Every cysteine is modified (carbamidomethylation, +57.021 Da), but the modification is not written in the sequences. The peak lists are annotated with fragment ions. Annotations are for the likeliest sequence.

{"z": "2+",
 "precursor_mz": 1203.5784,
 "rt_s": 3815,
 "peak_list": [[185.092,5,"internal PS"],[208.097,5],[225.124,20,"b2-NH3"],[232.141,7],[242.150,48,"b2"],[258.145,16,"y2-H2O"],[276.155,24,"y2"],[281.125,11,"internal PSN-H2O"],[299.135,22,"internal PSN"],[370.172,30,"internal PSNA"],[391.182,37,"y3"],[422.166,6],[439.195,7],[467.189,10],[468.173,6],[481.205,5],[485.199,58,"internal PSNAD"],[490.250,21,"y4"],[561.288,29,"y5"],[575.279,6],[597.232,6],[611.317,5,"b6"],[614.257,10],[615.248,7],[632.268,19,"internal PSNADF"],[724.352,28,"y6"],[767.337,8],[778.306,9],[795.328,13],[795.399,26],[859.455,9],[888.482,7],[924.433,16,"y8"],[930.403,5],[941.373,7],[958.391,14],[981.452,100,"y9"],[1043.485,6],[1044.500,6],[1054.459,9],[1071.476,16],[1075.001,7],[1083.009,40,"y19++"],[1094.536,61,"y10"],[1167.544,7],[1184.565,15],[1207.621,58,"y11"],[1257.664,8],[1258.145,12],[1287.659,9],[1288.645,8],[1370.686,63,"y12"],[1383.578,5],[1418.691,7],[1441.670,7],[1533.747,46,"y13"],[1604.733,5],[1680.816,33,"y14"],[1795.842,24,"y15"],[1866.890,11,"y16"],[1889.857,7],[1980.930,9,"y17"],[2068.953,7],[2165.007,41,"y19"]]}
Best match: LQPSNADFYYLLGEAYAVDEK (confidence 0.99)
Modifications: none
Elemental formula: C111H160N24O36
Error: -0.2 ppm
Taxon: Synechocystis sp.
Measured neutral mass: 2405.142 Da
Residues whose order the peaks leave open: L1-Q2, P3-S4, E14-A15, E20-K21

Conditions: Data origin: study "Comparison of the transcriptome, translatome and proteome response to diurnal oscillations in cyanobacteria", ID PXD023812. The sample under study is from Synechocystis sp. PCC 6803 substr. GT-I. Sample details: strain: PCC 6803 substrain GT-I; material: cells; medium: BG-11; setting: turbidostat photobioreactor, artificial day-night light regime, 7% CO2. Protease: trypsin. Setup: Q Exactive HF, HCD.